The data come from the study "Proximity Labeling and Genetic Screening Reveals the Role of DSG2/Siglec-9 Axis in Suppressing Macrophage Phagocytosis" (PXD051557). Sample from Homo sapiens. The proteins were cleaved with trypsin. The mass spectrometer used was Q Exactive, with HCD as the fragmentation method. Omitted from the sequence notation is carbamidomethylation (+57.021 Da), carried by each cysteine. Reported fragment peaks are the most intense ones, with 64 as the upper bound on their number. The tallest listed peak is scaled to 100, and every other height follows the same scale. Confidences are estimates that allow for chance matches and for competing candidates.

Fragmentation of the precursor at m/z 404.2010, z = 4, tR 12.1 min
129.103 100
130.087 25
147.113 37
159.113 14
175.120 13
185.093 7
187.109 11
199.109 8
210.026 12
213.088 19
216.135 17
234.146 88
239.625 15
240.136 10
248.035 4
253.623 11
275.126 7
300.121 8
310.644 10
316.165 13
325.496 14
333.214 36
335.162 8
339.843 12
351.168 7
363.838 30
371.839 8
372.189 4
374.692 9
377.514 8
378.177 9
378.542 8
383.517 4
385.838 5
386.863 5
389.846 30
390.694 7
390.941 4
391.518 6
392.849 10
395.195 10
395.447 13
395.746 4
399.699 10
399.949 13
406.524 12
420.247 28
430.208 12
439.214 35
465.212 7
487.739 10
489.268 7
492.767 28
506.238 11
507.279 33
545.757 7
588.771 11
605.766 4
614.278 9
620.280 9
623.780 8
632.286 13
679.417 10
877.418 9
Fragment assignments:
147.11: y1 +K
234.15: y2 +S
333.21: y3 +V
420.25: y4 +S
507.28: y5 +S
129.10: y1-18
130.09: y1-17
216.14: y2-18
489.27: y5-18
240.14: b2-18
185.09: b3-18^2+
506.24: b4-18
253.62: b4-18^2+
620.28: b5-18
310.64: b5-18^2+
374.69: b6-18^2+
877.42: b7-18
439.21: b7-18^2+
487.74: b8-18^2+
588.77: b10-18^2+
632.29: b11-18^2+
399.70: precursor-18^4+
159.11: int SV-28
187.11: int SV
213.09: int PD
300.12: int PDS
372.19: int NKE
399.95: precursor-18^4+ isotope
Suggested sequence: EKEHNKEPDSSVSK (prob. 90%)
Mods: none | Formula: C66H108N20O27 | Error: +3.5 ppm | Bond coverage: 5 of 13 | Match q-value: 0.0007 | Observed mass: 1612.775 Da